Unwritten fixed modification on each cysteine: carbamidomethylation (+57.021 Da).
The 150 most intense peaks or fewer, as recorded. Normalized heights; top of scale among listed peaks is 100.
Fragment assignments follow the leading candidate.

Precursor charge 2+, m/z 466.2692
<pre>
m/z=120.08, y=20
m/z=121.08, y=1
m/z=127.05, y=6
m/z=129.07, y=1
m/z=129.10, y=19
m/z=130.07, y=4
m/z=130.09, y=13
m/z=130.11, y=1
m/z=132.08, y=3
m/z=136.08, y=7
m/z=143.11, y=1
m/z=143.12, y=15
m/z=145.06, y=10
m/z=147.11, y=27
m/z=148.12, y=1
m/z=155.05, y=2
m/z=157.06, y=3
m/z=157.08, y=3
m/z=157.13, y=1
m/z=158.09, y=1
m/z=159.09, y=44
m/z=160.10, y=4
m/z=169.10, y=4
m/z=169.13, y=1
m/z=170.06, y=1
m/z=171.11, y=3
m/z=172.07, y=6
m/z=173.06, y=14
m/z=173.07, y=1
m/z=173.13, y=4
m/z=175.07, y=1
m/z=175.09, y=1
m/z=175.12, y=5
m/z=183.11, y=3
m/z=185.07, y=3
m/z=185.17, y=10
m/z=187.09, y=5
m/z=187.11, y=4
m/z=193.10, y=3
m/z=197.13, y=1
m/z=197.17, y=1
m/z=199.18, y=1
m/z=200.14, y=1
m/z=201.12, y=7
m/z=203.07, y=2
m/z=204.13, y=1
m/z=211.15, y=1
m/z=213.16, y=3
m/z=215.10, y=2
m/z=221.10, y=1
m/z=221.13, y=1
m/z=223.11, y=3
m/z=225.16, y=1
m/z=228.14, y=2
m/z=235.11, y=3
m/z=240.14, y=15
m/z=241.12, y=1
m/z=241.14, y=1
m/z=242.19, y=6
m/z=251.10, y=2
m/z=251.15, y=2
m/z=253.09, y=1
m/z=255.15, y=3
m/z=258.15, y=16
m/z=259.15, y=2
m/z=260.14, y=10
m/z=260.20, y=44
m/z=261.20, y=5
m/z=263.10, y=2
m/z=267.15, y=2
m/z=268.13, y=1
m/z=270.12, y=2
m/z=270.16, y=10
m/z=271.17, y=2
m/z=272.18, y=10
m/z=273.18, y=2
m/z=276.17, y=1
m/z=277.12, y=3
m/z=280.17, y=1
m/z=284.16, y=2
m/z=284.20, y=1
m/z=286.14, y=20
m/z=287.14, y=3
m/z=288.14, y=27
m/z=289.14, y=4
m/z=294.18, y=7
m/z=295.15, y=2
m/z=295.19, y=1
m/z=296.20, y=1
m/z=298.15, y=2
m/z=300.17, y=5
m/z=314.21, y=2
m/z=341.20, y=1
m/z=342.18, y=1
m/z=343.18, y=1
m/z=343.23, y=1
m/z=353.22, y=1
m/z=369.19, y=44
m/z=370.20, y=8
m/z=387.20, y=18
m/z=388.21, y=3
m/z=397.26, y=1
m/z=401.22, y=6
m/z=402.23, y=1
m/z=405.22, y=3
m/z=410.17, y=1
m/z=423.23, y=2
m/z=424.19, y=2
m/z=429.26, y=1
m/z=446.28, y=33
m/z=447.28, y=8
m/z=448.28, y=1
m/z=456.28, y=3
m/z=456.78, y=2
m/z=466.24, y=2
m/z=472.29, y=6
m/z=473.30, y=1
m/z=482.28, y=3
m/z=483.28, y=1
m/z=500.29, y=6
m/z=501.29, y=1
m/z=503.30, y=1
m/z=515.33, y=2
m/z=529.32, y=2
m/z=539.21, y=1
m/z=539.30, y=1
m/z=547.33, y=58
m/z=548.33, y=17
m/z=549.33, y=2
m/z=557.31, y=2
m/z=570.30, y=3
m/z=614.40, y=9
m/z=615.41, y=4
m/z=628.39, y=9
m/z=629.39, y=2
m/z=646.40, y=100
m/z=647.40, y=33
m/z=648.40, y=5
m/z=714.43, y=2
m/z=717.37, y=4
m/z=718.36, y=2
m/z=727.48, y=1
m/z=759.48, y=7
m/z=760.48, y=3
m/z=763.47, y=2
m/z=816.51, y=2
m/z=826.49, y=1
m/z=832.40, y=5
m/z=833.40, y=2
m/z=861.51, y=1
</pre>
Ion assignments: y5+ (646.40) | y4+ (547.33) | internal-VTW-H2O (369.19) | imm(W) (159.09) | y2+ (260.20) | y3+ (446.28) | y5+ 13C (647.40) | internal-TW (288.14) | y1+ (147.11) | b3+ (286.14) | y1-H2O+ (129.10) | internal-VTW (387.20) | y4+ 13C (548.33) | a3+ (258.15) | internal-GI-CO (143.12) | b2+ (173.06) | y1-NH3+ (130.09) | internal-WL-CO (272.18) | internal-TW-CO (260.14) | internal-IV-CO (185.17) | a2+ (145.06) | y5-H2O+ (628.39) | internal-VTW-H2O 13C (370.20) | y3+ 13C (447.28) | y6+ (759.48) | internal-VT (201.12) | internal-TWL (401.22) | internal-IVTW (500.29) | y2-H2O+ (242.19) | y2+ 13C (261.20) | internal-WL (300.17) | y5+ 13C2 (648.40) | imm(W) 13C (160.10) | internal-VT-CO (173.13) | internal-TW 13C (289.14) | internal-GI (171.11) | internal-VTW 13C (388.21) | internal-VT-H2O (183.11) | internal-IV (213.16) | b3+ 13C (287.14) | y6+ 13C (760.48) | a3+ 13C (259.15) | b2-H2O+ (155.05) | y5-H2O+ 13C (629.39) | y4-H2O+ (529.32) | internal-TW-H2O (270.12) | y4+ 13C2 (549.33) | y7+ (816.51) | internal-IVT (314.21) | internal-WL-CO 13C (273.18) | y3-NH3+ (429.26) | y1+ 13C (148.12) | internal-IVTW 13C (501.29) | y1-H2O+ 13C (130.11) | b3-H2O+ (268.13) | internal-IVT-H2O (296.20) | y3+ 13C2 (448.28)
Sequences that fit:
- DGIVTWLK (prob. 0.99)
Modified residues: none
Formula: C44H70N10O12
Bonds covered: 7 of 7

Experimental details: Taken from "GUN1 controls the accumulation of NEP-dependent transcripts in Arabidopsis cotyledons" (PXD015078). Sample origin: Arabidopsis thaliana. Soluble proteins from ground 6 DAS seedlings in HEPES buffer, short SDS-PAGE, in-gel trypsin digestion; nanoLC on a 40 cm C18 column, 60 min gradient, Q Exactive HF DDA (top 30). Conditions of this sample: strain: Col-0; genotype: wild type; material: seedlings (cotyledons); treatment: lincomycin; time: 6 days after sowing; extract: soluble protein fraction. Digestion protease: trypsin.